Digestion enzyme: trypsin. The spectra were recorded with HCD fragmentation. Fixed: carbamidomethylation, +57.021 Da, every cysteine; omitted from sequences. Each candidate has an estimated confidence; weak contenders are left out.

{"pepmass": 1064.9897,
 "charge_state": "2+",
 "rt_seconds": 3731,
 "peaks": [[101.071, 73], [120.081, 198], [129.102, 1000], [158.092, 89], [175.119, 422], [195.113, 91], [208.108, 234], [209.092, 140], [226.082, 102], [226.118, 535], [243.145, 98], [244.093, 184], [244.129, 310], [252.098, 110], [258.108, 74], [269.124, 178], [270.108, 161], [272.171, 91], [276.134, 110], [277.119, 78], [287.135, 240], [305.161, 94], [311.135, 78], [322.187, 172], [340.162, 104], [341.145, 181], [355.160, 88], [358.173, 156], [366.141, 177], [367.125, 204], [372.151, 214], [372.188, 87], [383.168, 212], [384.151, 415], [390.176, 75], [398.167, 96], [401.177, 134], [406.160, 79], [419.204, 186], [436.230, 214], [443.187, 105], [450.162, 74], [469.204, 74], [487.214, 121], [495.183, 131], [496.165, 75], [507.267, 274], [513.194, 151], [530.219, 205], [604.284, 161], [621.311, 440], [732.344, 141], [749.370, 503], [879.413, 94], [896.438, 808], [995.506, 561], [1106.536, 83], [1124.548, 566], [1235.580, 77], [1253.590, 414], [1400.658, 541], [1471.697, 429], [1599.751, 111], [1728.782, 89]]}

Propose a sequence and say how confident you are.
(+43.01)-DKNEQAFEEVFQNANFR
Est. probability: 99%

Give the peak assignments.
imm Q at 101.071, imm F at 120.081, y1-NH3 at 158.092, y1 at 175.119, internal-NE-H2O at 226.082, internal-KN at 243.145, internal-NE at 244.093, internal-EQ at 258.108, b2-H2O at 269.124, b2-NH3 at 270.108, internal-FQ at 276.134, internal-FE at 277.119, b2 at 287.135, y2-NH3 at 305.161, y2 at 322.187, internal-NEQ at 372.151, internal-KNE at 372.188, b3-H2O at 383.168, b3-NH3 at 384.151, internal-FQN at 390.176, b3 at 401.177, internal-FEE at 406.160, y3-NH3 at 419.204, y3 at 436.230, internal-NEQA at 443.187, y4 at 507.267, b4-NH3 at 513.194, b4 at 530.219, y5-NH3 at 604.284, y5 at 621.311, y6-NH3 at 732.344, y6 at 749.370, y7-NH3 at 879.413, y7 at 896.438, y8 at 995.506, y9-H2O at 1106.536, y9 at 1124.548, y10-H2O at 1235.580, y10 at 1253.590, y11 at 1400.658, y12 at 1471.697, y13 at 1599.751, y14 at 1728.782

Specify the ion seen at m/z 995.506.
The m/z 995.506 peak is y8, meaning the last 8 residues (VFQNANFR), charge 1+.

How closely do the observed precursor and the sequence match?
Calculated m/z: 1064.9878; error: +1.8 ppm.

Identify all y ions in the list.
y1, y2, y3, y4, y5, y6, y7, y8, y9, y10, y11, y12, y13 and y14.

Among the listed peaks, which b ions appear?
b2, b3 and b4.